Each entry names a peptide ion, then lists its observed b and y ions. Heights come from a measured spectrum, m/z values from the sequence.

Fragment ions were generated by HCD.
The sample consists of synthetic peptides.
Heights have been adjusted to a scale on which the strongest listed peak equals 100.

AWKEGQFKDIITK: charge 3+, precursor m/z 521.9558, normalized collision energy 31
147.113 28 y1
248.160 22 y2
258.124 21 b2
359.229 2 y6 2+
386.219 1 b3
432.763 2 y7 2+
474.329 6 y4
515.261 3 b4
525.303 11 y9 2+
545.769 6 b9 2+
589.356 9 y5
589.824 27 y10 2+
602.311 7 b10 2+
653.872 100 y11 2+
658.854 4 b11 2+
709.377 2 b12 2+
717.451 4 y6
746.912 11 y12 2+
847.410 1 b7
864.519 3 y7
1049.599 3 y9
1178.642 2 y10

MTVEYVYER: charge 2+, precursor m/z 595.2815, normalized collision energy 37
175.119 56 y1
233.095 41 b2
304.162 12 y2
332.164 4 b3
461.206 3 b4
467.225 38 y3
566.293 39 y4
729.357 100 y5
858.399 98 y6
957.468 68 y7
1058.515 30 y8

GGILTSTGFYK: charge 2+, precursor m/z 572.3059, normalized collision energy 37
115.050 4 b2
147.113 22 y1
228.134 90 b3
310.176 70 y2
341.218 4 b4
442.266 1 b5
457.245 21 y3
514.266 33 y4
615.314 31 y5
702.346 60 y6
803.393 100 y7
916.477 46 y8

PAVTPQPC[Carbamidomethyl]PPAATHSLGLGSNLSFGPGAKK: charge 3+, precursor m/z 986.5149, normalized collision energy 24
169.097 15 b2
268.166 27 b3
369.213 62 b4
594.325 19 b6
813.409 4 b16 2+
851.408 4 b8
898.462 15 b18 2+
1054.068 19 y22 2+
1162.621 8 y12
1182.610 58 y24 2+
1295.166 100 y26 2+
1332.727 4 y14
1345.690 12 y27 2+

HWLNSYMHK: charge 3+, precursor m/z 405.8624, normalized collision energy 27
147.113 19 y1
208.110 8 y3 2+
276.140 3 b4 2+
284.172 58 y2
289.641 14 y4 2+
319.656 3 b5 2+
324.146 91 b2
333.157 19 y5 2+
415.212 100 y3
437.230 54 b3
446.721 3 y7 2+
539.761 3 y8 2+
551.273 51 b4
578.276 44 y4
638.305 33 b5
665.308 46 y5
779.350 12 y6
801.368 5 b6
892.435 4 y7
932.408 4 b7

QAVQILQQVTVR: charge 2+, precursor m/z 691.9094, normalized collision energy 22
175.119 29 y1
200.103 33 b2
274.187 16 y2
299.171 55 b3
375.235 54 y3
427.230 22 b4
474.303 22 y4
478.798 2 y8 2+
540.314 32 b5
542.827 20 y9 2+
592.362 24 y10 2+
602.362 39 y5
627.880 2 y11 2+
653.398 19 b6
730.421 80 y6
781.457 9 b7
843.505 100 y7
909.515 6 b8
956.589 43 y8
1008.584 12 b9
1084.647 47 y9
1109.631 4 b10
1183.716 18 y10
1208.700 3 b11
1254.753 2 y11

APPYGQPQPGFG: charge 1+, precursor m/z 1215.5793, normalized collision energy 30
169.097 7 b2
223.108 4 y2
266.150 4 b3
280.129 3 y3
377.182 100 y4
429.213 3 b4
486.235 4 b5
505.241 2 y5
602.293 39 y6
614.293 47 b6
711.346 7 b7
730.352 2 y7
787.373 1 y8
839.405 35 b8
936.457 2 b9
993.479 2 b10
1047.489 8 y10
1140.547 4 b11
1144.542 22 y11

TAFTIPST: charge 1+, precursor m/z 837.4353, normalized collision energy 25
173.092 5 b2
207.098 2 y2
304.150 100 y3
320.160 16 b3
417.234 11 y4
421.208 69 b4
518.282 2 y5
534.292 54 b5
631.345 2 b6
665.350 2 y6

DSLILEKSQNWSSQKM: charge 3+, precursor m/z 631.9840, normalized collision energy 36
150.058 40 y1
203.066 67 b2
278.153 100 y2
316.150 93 b3
406.212 9 y3
429.234 27 b4
493.244 29 y4
580.276 47 y5
612.296 38 y10 2+
676.817 22 y11 2+
701.354 4 b12 2+
733.359 53 y12 2+
766.355 13 y6
789.901 29 y13 2+
846.443 11 y14 2+
880.398 13 y7
1008.457 7 y8
1014.547 7 b9
1095.489 24 y9
1128.589 2 b10
1223.584 4 y10

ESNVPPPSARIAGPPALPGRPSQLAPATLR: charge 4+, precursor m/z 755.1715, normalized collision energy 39
175.119 21 y1
217.082 5 b2
288.203 2 y2
331.125 20 b3
430.193 5 b4
557.341 5 y5
628.378 5 y6
682.394 10 y13 2+
737.434 2 y22 3+
738.936 2 y14 2+
741.462 2 y7
766.445 2 y23 3+
774.454 3 y15 2+
798.796 25 y24 3+
822.981 7 y16 2+
831.147 30 y25 3+
863.498 100 y26 3+
871.507 5 y17 2+
896.520 3 y27 3+
900.018 8 y18 2+
935.536 8 y19 2+
992.079 7 y20 2+
1053.605 16 y10

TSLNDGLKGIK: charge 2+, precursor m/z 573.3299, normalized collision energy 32
147.113 33 y1
189.087 48 b2
260.197 5 y2
302.171 4 b3
317.218 28 y3
365.727 1 y7 2+
416.214 4 b4
422.748 18 y8 2+
445.313 15 y4
479.290 56 y9 2+
522.806 50 y10 2+
531.241 6 b5
558.397 4 y5
615.419 44 y6
701.346 1 b7
730.446 39 y7
829.441 2 b8
844.489 100 y8
886.463 8 b9
957.573 47 y9
999.547 8 b10
1044.605 8 y10

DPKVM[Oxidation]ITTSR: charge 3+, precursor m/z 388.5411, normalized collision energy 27
175.119 15 y1
182.103 2 y3 2+
213.087 3 b2
232.627 6 y4 2+
262.151 42 y2
294.147 19 b5 2+
341.182 3 b3
350.689 2 b6 2+
362.687 3 y6 2+
363.199 100 y3
401.212 3 b7 2+
440.250 14 b4
464.246 91 y4
476.268 21 y8 2+
524.795 16 y9 2+
577.330 20 y5
587.286 31 b5
700.370 6 b6
724.366 2 y6
823.434 3 y7